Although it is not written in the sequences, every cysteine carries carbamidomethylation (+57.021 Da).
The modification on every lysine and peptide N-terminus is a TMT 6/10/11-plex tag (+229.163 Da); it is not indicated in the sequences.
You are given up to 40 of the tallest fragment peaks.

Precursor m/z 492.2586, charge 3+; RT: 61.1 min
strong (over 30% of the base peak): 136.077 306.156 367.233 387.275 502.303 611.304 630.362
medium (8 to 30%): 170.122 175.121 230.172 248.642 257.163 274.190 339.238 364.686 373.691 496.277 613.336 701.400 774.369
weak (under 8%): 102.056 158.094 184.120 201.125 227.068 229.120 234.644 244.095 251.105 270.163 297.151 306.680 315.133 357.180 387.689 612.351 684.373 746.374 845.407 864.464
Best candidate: HEDYAQDIVR (confidence 99%)
Precursor mass error: +8.4 ppm; Explained intensity: 92%; Source protein: Threonine--tRNA ligase (thrS, B8FZH0); Organism: Desulfitobacterium hafniense
Annotated peaks:
ion	m/z
y1	175.121
y2	274.190
y3	387.275
y4	502.303
y5	630.362
y6	701.400
y7	864.464
b1	367.233
b1++	184.120
b2	496.277
b2++	248.642
b3	611.304
b3++	306.156
b4	774.369
b4++	387.689
b5	845.407
y1-NH3	158.094
y2-NH3	257.163
y5-H2O	612.351
y5-NH3	613.336
y5-H2O++	306.680
y6-NH3	684.373
b3-H2O++	297.151
a1	339.238
a4	746.374
int DI-CO	201.125
int DI	229.120
int QD	244.095
int AQD	315.133
int QDI	357.180
immonium E	102.056
immonium Y	136.077
whole tag	230.172

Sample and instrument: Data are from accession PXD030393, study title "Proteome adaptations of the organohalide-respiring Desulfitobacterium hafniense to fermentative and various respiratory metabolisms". Organism(s): Desulfitobacterium hafniense DCB-2. The sample: strain: DCB-2; material: cells; extract: OFF-Gel peptide fraction; fraction: 01. The proteins had been digested by trypsin. Acquisition: HCD on Orbitrap Fusion Lumos.